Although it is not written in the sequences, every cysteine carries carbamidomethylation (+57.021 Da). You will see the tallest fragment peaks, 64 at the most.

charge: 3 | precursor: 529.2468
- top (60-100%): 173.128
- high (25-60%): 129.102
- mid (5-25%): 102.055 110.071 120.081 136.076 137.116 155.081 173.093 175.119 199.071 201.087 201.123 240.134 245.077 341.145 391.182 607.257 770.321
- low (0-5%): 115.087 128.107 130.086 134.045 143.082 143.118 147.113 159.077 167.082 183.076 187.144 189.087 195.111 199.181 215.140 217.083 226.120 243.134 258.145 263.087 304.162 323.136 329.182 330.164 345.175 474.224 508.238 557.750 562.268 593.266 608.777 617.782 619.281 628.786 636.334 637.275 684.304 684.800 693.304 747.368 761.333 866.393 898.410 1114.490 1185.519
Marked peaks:
mz,ion
134.045,y1
263.087,y2
391.182,y3
607.257,y5
770.321,y6
898.410,y7
1114.490,y9
557.750,y9++
1185.519,y10
593.266,y10++
628.786,y11++
693.304,y12++
201.123,b2
330.164,b3
245.077,y2-H2O
684.304,y12-H2O++
684.800,y12-NH3++
173.128,a2
115.087,internal-AA-CO
143.082,internal-AA
159.077,internal-AS
173.093,internal-EA-CO
183.076,internal-EA-H2O
189.087,internal-SE-CO
199.071,internal-SE-H2O
201.087,internal-EA
215.140,internal-LE-CO
217.083,internal-SE
240.134,internal-EK-H2O
243.134,internal-LE
258.145,internal-EK
345.175,internal-SEK
508.238,internal-SEKY
102.055,imm E
136.076,imm Y
Interpretation: SLEAASEKYSEKED
Conf.: high, 99%
Mods: none; Chemical formula: C66H104N16O29; Backbone bonds with an ion: 10 of 13; From protein: Tropomyosin alpha-4 chain (TPM4, P67936); Location: 170-183; Taxon: Homo sapiens; Neutral mass: 1584.719 Da; Order not shown by the fragments: S1-L2, S6-E7, S10-E11

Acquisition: The sample comes from Homo sapiens. The sample: material: breast tumour tissue (FFPE) spiked with super-SILAC mix. Frag. method: HCD.